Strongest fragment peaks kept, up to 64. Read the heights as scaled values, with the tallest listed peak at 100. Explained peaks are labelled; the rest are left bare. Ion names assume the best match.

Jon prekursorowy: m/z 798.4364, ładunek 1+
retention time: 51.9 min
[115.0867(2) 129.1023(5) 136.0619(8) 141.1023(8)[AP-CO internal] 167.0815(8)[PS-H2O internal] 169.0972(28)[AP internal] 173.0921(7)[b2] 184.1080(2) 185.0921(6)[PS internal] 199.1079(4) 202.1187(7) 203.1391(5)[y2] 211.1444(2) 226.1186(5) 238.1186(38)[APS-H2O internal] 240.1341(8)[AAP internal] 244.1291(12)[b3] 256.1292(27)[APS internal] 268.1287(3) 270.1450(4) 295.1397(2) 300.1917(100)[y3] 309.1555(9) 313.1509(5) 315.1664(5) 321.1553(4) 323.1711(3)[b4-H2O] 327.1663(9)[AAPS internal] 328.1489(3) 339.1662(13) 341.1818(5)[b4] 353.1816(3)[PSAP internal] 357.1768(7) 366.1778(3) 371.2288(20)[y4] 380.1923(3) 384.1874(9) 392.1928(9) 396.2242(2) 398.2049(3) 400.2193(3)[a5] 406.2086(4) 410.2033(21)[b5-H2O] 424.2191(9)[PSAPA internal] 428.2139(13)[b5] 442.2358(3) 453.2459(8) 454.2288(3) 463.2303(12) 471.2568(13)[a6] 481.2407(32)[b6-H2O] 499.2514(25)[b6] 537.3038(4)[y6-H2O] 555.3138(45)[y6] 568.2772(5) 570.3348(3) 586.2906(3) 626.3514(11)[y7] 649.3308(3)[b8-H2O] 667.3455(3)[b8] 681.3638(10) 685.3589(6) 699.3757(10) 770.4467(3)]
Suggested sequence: TAAPSAPAL (almost certain, 99%)
PTMs: none; Elemental formula: C35H59N9O12; Calculated mass: 797.4283 Da; Share of listed intensity explained: 71%; Backbone bonds with an ion: 7 of 8; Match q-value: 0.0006; Protein's organism: Homo sapiens; Measured neutral mass: 797.429 Da

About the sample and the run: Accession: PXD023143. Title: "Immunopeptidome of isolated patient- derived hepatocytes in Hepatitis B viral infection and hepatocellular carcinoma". The sample was prepared from Homo sapiens. Sample conditions: extract: HLA-I bound peptides (immunoprecipitation). These peptides were analyzed without prior protease digestion. Spectra from Orbitrap Fusion Lumos, fragmentation method HCD.